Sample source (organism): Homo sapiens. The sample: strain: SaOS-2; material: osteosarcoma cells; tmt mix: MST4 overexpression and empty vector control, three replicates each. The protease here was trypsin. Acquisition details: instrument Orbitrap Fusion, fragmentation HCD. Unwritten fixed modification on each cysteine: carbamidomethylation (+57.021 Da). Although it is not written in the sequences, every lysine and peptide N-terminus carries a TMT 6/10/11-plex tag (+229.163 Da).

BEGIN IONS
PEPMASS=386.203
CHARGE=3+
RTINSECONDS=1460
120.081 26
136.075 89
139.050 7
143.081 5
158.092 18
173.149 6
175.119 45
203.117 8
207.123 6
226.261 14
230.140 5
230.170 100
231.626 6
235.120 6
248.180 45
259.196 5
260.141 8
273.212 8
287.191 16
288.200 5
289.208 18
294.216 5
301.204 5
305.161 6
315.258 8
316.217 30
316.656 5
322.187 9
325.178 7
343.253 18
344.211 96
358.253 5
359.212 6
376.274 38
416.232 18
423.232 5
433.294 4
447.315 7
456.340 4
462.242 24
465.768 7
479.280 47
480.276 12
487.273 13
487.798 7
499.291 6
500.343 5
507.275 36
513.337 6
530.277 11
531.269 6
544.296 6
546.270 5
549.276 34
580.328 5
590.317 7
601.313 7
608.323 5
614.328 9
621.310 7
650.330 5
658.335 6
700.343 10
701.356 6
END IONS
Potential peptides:
#1 GGYTSGT(-h2o)FR - leaning
#2 GGYTS(-h2o)GTFR - doubtful
The site of the modification is ambiguous.
Observed mass: 1155.587 Da
Peak annotations (top candidate): 120.08 = imm(F); 136.08 = imm(Y); 158.09 = y1-NH3; 175.12 = y1; 203.12 = y3++; 230.17 = cleaved tag; 231.63 = y4++; 259.20 = a1; 287.19 = b1; 305.16 = y2-NH3; 316.22 = a2; 322.19 = y2; 344.21 = b2; 462.24 = y4; 479.28 = a3; 507.28 = b3; 531.27 = y5-H2O; 549.28 = y5; 580.33 = a4; 590.32 = b4-H2O; 608.32 = b4; 650.33 = y6